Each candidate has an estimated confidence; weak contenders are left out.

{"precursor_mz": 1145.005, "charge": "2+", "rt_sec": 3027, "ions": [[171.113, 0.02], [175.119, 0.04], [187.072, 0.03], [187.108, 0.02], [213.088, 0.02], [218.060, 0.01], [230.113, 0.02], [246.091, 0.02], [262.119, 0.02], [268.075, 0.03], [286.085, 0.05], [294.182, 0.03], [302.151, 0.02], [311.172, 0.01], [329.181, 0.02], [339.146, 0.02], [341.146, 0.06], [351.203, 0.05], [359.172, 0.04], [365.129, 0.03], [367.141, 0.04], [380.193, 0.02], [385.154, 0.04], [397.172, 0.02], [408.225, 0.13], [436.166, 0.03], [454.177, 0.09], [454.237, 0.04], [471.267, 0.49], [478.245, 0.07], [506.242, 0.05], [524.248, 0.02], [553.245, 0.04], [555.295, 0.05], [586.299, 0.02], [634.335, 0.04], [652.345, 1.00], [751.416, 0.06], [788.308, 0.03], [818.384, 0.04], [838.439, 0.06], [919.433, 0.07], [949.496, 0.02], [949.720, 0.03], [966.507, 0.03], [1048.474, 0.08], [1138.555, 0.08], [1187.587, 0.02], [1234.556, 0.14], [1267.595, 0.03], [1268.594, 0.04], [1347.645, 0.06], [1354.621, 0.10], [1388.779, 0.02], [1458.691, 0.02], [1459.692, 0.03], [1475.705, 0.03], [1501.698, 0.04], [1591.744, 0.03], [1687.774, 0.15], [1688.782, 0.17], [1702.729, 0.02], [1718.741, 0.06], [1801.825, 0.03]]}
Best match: GLGEMNPDQLWETTMDPAQR
Confidence in the match: 0.90
Modifications: none; Chemical formula: C96H149N27O34S2; Calculated mass: 2288.0202 Da; Intensity explained: 35%; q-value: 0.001
Labelled peaks: y1 175.119, y4 471.267, y5 586.299, y7 818.384, y8 919.433, y9 1048.474, y10 1234.556, y11 1347.645, y12 1475.705, y14 1687.774, y15 1801.825, b2 171.113, y4-17 454.237, y12-17 1458.691, internal PDQ 341.146, y12-17 iso1 1459.692, y14 iso1 1688.782

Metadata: Protein digestion was performed with trypsin. Measured on Q Exactive.